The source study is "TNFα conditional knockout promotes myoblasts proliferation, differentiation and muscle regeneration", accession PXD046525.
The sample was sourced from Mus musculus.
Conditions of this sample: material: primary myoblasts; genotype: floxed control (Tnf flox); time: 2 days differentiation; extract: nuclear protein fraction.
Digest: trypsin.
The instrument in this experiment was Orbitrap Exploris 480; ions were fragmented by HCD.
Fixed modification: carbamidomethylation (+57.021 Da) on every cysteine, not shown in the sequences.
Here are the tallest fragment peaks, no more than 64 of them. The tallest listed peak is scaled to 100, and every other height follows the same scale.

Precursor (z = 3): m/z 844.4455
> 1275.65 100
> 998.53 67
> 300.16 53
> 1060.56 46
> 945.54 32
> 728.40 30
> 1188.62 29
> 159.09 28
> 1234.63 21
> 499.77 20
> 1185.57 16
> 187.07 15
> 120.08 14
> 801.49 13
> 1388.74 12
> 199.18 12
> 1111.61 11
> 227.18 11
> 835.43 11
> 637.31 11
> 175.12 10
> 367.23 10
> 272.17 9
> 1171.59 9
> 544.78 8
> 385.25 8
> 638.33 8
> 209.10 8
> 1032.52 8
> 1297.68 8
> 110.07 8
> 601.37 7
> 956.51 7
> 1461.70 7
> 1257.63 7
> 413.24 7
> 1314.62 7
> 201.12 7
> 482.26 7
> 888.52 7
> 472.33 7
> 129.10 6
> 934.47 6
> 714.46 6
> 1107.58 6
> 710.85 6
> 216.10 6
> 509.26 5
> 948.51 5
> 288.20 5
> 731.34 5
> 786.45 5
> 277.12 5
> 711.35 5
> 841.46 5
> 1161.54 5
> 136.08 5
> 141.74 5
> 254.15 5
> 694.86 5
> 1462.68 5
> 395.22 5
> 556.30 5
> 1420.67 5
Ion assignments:
786.45 y7
998.53 y9 +PD
499.77 y9^2+
1111.61 y10 +L
556.30 y10^2+
1297.68 y11 +W
209.10 b2 +HA
637.31 b5 +LEW
934.47 b8 +PSL
1234.63 b11 +TAQ
710.85 b12^2+ +W
129.10 y1-18
1032.52 y18-17^2+
1188.62 y21-18^2+
509.26 b9-18^2+
544.78 b10-18^2+
110.07 H immonium
159.09 W immonium
Candidates, best first: {"HALEWPSLTAQWLPDVTRPEGK": "90%"}
Modified residues: none
Molecular formula: C116H175N31O33
Theoretical neutral mass: 2530.2969 Da
Backbone bonds with an ion: 7 of 21
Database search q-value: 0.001
Species: Mus musculus
Observed mass: 2530.315 Da